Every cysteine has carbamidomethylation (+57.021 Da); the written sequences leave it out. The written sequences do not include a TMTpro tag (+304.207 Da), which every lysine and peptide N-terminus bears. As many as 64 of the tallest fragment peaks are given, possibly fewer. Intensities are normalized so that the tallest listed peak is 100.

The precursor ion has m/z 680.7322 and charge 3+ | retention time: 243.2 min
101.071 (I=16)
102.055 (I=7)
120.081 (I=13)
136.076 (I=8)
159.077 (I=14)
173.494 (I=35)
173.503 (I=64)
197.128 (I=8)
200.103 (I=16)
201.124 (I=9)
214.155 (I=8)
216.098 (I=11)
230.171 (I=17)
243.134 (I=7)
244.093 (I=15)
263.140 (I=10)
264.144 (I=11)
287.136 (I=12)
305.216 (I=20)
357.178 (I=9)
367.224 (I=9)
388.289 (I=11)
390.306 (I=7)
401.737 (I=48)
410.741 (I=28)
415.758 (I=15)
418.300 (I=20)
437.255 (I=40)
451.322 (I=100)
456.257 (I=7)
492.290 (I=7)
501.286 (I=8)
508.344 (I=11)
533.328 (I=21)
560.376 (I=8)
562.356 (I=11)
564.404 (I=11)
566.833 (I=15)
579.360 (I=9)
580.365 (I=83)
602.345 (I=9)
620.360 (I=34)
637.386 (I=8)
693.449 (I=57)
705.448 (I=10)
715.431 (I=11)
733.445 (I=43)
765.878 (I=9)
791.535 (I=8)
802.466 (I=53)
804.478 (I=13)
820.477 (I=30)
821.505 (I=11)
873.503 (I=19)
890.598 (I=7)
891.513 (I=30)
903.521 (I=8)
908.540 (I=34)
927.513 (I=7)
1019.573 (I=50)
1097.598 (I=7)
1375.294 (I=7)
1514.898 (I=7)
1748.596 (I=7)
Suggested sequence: IDSLSAQLSQLQ(deam)K
P(correct): 99%
Calculated mass: 2039.1760 Da | Precursor mass error: -0.6 ppm | Matched intensity: 61% | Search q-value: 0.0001 | From protein: Prelamin-A/C (Lmna, P48678) | Neutral mass: 2039.175 Da | Order not fixed by the main ion series: none
Fragment ions: 101.071 is Imm-Q, 159.077 is internal SA, 200.103 is internal AQ, 201.124 is internal SL, 216.098 is internal SQ, 243.134 is internal LQ(deam), 287.136 is internal SAQ, 305.216 is whole tag, 390.306 is a(1), 418.300 is b(1), 451.322 is y(1), 533.328 is b(2), 562.356 is y(2)-H2O, 566.833 is y(7)-NH3²⁺, 580.365 is y(2), 602.345 is b(3)-H2O, 620.360 is b(3), 693.449 is y(3), 705.448 is a(4), 715.431 is b(4)-H2O, 733.445 is b(4), 802.466 is b(5)-H2O, 804.478 is y(4)-NH3, 820.477 is b(5), 821.505 is y(4), 873.503 is b(6)-H2O, 891.513 is b(6), 908.540 is y(5), 1019.573 is b(7)

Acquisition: The sample analysed here came from Mus musculus. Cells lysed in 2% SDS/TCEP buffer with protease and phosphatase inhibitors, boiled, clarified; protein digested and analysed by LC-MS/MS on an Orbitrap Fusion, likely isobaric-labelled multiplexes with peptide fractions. The protease used was trypsin. The spectra come from Orbitrap Fusion, and fragmentation was by HCD.